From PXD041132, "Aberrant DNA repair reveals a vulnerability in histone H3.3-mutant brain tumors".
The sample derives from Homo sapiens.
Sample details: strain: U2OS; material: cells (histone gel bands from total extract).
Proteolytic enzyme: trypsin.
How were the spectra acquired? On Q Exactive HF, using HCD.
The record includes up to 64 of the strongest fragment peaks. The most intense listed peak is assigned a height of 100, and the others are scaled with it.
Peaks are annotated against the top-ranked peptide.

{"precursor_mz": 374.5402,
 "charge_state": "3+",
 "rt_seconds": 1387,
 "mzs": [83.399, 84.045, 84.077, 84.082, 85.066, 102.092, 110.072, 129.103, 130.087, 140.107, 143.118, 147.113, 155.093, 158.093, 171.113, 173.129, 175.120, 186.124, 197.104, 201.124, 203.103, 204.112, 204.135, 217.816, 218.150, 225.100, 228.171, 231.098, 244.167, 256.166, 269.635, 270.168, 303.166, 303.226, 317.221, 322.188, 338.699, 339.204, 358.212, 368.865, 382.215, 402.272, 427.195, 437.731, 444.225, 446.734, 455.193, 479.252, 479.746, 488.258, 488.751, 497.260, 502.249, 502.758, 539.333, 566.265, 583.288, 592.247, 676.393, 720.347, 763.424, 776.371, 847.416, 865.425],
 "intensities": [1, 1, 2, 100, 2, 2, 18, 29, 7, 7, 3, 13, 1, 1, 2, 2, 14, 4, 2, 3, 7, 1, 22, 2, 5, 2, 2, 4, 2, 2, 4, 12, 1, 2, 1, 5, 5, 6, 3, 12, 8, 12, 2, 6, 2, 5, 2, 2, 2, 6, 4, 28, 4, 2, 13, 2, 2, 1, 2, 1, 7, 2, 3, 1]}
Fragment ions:
m/z 84.082: imm. K-NH3
m/z 129.103: y1-H2O+
m/z 497.260: y8++
m/z 110.072: imm. H
m/z 539.333: y4+
m/z 147.113: y1+
m/z 368.865: parent-NH3+++
m/z 402.272: y3+
m/z 270.168: y4++
m/z 382.215: y6++
m/z 130.087: y1-NH3+
m/z 763.424: y6+
m/z 203.103: internal TE-CO
m/z 437.731: y7-H2O++
m/z 488.258: b8++
m/z 218.150: y2+
m/z 322.188: internal HK(+56.03)
m/z 338.699: y5++
m/z 446.734: y7++
m/z 231.098: internal TE
m/z 488.751: y8-NH3++
m/z 201.124: y2-NH3+
m/z 225.100: internal SH
m/z 444.225: b7-NH3++
m/z 676.393: y5+
m/z 583.288: b5+
m/z 479.252: b8-H2O++
m/z 256.166: internal K(+56.03)A
m/z 455.193: internal TESH
m/z 479.746: b8-NH3++
m/z 228.171: internal K(+56.03)A-CO
m/z 566.265: b5-NH3+
m/z 197.104: internal SH-CO
m/z 720.347: b6+
m/z 84.045: imm. E-H2O
ID: KTESHHK(+56.03)AK (90%)
Modified residues: propionylation on K7
Formula: C48H80N16O15
Theoretical neutral mass: 1120.5989 Da
Intensity explained: 76%
Bonds covered: 8 of 8
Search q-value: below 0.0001
Order taken from the database: none